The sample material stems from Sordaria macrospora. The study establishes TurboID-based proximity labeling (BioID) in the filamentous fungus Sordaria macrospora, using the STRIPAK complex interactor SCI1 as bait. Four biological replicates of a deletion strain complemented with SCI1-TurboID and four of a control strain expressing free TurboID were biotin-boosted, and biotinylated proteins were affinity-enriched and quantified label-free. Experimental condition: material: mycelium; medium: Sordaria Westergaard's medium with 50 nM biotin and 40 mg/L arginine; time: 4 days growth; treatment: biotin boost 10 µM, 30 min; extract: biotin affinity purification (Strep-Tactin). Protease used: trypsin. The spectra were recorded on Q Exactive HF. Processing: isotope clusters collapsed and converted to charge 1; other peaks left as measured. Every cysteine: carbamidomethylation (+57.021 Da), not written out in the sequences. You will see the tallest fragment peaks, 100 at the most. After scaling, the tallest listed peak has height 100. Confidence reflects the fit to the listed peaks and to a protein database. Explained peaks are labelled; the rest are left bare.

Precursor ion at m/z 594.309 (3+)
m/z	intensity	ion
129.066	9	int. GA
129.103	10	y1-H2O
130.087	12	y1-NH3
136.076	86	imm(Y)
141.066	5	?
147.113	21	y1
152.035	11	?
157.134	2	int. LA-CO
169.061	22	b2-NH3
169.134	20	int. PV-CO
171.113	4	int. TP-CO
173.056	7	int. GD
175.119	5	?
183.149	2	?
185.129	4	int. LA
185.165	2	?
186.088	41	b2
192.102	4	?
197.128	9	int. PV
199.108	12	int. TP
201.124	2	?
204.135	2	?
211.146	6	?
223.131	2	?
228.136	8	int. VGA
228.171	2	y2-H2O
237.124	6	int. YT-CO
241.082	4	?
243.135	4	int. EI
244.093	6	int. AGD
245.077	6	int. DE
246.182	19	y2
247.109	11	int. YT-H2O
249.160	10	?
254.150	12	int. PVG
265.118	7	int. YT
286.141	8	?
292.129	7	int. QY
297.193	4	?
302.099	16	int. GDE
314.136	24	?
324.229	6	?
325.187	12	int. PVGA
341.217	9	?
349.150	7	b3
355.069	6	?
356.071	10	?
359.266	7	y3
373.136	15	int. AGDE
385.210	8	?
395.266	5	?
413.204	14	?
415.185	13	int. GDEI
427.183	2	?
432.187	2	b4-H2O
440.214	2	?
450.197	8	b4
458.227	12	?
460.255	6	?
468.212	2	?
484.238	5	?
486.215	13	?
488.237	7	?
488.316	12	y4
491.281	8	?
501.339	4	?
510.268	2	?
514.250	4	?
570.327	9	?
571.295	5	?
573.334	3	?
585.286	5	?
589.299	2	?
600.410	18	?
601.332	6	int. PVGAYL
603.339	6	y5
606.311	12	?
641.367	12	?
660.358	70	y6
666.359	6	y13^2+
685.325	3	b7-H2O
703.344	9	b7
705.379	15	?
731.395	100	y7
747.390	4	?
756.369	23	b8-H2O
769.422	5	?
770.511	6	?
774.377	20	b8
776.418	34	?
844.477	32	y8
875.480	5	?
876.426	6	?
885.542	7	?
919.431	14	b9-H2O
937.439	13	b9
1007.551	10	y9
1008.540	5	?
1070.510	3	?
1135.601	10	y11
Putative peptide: GQYTPVGAYLAGDEIVK (prob. 99%)
Modified residues: none | Formula: C81H125N19O26 | Calculated monoisotopic mass: 1779.9043 Da | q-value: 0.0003 | From protein: Pyruvate carboxylase (SMACR_05967, A0A8S8ZUM7) | Position in protein: 75-91 | Taxon: Sordaria macrospora | Measured neutral mass: 1779.905 Da